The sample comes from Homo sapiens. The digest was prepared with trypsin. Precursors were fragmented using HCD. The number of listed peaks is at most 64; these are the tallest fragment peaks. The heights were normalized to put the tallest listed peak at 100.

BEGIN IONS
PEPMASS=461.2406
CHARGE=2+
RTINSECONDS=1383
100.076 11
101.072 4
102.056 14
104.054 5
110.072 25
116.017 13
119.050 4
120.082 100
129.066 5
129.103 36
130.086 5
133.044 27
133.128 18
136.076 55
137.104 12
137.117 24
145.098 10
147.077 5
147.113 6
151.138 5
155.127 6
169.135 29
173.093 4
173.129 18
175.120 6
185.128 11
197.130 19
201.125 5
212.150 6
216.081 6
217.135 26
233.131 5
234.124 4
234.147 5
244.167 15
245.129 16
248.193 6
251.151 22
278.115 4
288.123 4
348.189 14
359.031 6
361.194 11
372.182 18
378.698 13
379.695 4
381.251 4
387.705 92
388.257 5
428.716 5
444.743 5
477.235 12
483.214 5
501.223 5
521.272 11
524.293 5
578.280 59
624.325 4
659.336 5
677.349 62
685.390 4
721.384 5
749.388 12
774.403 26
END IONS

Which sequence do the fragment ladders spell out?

The precursor m/z of 461.2406 at charge 2+ translates to a neutral mass of 920.467 Da.

The y ladder begins at 19.018 (water plus a proton) and is read from the C-terminus:
y1 147.113: +128.095 = K
y2 234.147: +87.034 = S
y3 348.189: +114.042 = N
y4 477.235: +129.046 = E
y5 578.280: +101.045 = T
y6 677.349: +99.069 = V
y7 774.403: +97.054 = P
Step from the final y ion to the whole peptide (MH+): 147.07 = F

The matching peptide is FPVTENSK; 920.460 Da is its calculated mass.

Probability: 99%
Ion assignments:
- y1, 147.113
- y2, 234.147
- y3, 348.189
- y4, 477.235
- y5, 578.280
- y6, 677.349
- y7, 774.403
- y7²⁺, 387.705
- b2, 245.129
- y1-H2O, 129.103
- y1-NH3, 130.086
- y6-H2O, 659.336
- y7-H2O²⁺, 378.698
- a2, 217.135
- internal-PV-CO, 169.135
- internal-VT-CO, 173.129
- internal-PV, 197.130
- internal-VT, 201.125
- imm E, 102.056
- imm F, 120.082